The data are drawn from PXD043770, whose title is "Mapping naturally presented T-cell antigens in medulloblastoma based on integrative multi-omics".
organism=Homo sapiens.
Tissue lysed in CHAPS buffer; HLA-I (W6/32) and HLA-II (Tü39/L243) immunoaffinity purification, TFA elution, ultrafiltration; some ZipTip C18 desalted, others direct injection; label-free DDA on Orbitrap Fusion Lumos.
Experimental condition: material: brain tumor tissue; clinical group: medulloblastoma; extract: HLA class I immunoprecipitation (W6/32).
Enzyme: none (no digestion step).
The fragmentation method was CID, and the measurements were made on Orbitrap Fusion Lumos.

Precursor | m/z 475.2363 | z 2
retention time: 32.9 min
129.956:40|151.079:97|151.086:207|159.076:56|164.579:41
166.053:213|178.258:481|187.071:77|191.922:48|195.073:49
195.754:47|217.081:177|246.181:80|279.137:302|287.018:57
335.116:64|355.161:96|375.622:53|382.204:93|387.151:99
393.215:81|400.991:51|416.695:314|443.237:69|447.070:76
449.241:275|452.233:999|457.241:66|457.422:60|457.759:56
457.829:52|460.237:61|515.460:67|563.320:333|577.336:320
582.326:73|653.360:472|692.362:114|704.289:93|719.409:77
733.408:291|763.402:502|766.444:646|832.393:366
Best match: GEAEGLM[+15.9949]KV, near certain, 99%
Modifications: oxidation on M7
Elemental formula: C39H68N10O15S
Matched intensity: 29%
Bonds covered: 6 of 8
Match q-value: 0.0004
Taxon: Homo sapiens
Observed mass: 948.458 Da
Order not fixed by the main ion series: G1-E2, G5-L6
What each peak is:
159.076	a_2
187.071	b_2
246.181	y_2
382.204	y_7++
387.151	b_4
393.215	y_3
416.695	b_8++
443.237	parent-CH4SO++
563.320	y_5
692.362	y_6
704.289	b_7
763.402	y_7
832.393	b_8